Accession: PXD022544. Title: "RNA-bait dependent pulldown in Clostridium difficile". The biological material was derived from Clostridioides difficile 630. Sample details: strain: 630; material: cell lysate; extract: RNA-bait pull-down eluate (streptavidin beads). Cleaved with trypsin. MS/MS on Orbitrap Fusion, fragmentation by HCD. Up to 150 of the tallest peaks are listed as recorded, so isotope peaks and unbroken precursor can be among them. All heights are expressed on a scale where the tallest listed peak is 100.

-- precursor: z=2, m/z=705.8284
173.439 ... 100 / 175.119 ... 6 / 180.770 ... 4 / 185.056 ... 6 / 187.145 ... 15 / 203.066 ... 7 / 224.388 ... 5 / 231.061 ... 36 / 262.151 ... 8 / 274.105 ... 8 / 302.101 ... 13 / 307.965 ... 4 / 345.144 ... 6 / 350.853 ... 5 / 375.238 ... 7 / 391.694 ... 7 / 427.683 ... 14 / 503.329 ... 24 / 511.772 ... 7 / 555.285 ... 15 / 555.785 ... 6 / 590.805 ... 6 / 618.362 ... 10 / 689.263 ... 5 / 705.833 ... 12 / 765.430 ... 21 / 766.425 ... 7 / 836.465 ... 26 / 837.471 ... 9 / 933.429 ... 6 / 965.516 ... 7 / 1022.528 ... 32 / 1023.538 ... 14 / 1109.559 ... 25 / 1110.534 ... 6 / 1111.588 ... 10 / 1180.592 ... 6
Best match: DDASGEAFDKISR - 99%
Molecular formula: C58H91N17O24
Calculated mass: 1409.6423 Da
Matched intensity: 62%
Bonds covered: 11 of 12
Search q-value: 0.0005
From protein: tRNA N6-adenosine threonylcarbamoyltransferase (tsaD, Q18CP0)
Position in protein: 162-174
Ions assigned: y1 at 175.119 | y2 at 262.151 | y3 at 375.238 | y4 at 503.329 | y5 at 618.362 | y6 at 765.430 | y7 at 836.465 | y8 at 965.516 | y9 at 1022.528 | y9^2 at 511.772 | y10 at 1109.559 | y10^2 at 555.285 | y11 at 1180.592 | y11^2 at 590.805 | b2 at 231.061 | b3 at 302.101 | a2 at 203.066 | a3 at 274.105 | parent^2 at 705.833 | internal ASGE at 345.144 | y10^2 iso1 at 555.785 | y7 iso1 at 837.471 | y9 iso1 at 1023.538